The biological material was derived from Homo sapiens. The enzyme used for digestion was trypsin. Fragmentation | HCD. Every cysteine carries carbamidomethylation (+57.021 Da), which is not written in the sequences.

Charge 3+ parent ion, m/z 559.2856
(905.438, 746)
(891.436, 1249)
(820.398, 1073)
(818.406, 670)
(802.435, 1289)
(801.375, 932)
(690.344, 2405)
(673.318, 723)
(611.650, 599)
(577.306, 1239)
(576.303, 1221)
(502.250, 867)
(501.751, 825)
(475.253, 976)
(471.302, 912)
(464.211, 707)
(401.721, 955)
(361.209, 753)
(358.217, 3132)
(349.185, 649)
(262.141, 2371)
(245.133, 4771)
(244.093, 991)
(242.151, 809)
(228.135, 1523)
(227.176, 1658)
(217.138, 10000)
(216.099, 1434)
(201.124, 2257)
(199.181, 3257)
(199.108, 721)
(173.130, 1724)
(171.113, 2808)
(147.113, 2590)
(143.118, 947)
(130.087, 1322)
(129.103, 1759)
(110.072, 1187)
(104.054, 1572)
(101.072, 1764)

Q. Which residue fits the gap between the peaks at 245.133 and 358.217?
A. Gap 113.084: leucine or isoleucine (L/I), residue mass 113.084.

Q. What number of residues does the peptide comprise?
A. A total of 15 residues.

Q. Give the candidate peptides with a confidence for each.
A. MILIQDGSQNTNVDK
Confidence: 0.99
Not ruled out: n/a

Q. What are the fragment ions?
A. 147.113 [y1+], 262.141 [y2+], 361.209 [y3+], 475.253 [y4+], 576.303 [y5+], 690.344 [y6+], 818.406 [y7+], 905.438 [y8+], 245.133 [b2+], 358.217 [b3+], 471.302 [b4+], 129.103 [y1-H2O+], 130.087 [y1-NH3+], 673.318 [y6-NH3+], 801.375 [y7-NH3+], 217.138 [a2+], 199.181 [int(IL-CO)], 216.099 [int(SQ)], 227.176 [int(IL)], 242.151 [int(IQ)], 244.093 [int(QD)], 101.072 [imm. Q], 104.054 [imm. M]